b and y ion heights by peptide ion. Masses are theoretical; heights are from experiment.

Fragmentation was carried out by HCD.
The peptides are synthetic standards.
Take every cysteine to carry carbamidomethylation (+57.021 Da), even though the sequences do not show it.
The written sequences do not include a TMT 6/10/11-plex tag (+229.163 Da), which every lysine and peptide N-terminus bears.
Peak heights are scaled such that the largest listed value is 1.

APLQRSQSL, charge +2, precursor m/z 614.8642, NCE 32
132.102=0.020 = y1
219.134=0.080 = y2
301.207=1.000 = b1
398.260=0.170 = b2
441.772=0.080 = b6(2+)
464.764=0.060 = y8(2+)
505.801=0.120 = b7(2+)
511.344=0.130 = b3
549.317=0.120 = b8(2+)
590.326=0.020 = y5
639.403=0.150 = b4
718.384=0.040 = y6
831.468=0.030 = y7
928.521=0.810 = y8

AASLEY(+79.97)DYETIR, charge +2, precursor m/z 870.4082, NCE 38
175.119=0.740 = y1
288.203=0.180 = y2
301.207=0.650 = b1
372.244=0.480 = b2
389.251=0.450 = y3
459.276=0.450 = b3
518.293=0.130 = y4
572.361=0.300 = b4
681.357=1.000 = y5
701.403=0.430 = b5
796.384=0.050 = y6
944.433=0.100 = b6
1039.413=0.100 = y7
1059.460=0.500 = b7
1168.456=0.040 = y8
1222.523=0.090 = b8
1281.540=0.070 = y9
1351.566=0.120 = b9
1368.572=0.100 = y10
1439.609=0.110 = y11
1452.613=0.020 = b10

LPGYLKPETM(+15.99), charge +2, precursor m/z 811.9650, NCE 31
166.053=0.020 = y1
267.101=0.040 = y2
343.254=1.000 = b1
440.307=0.020 = b2
493.196=0.070 = y4
497.328=0.020 = b3
565.871=0.210 = b6(2+)
640.842=0.080 = y9(2+)
660.392=0.040 = b4
678.918=0.100 = b8(2+)
729.442=0.080 = b9(2+)
773.476=0.040 = b5
850.454=0.030 = y5
963.538=0.010 = y6
1130.734=0.020 = b6
1280.676=0.090 = y9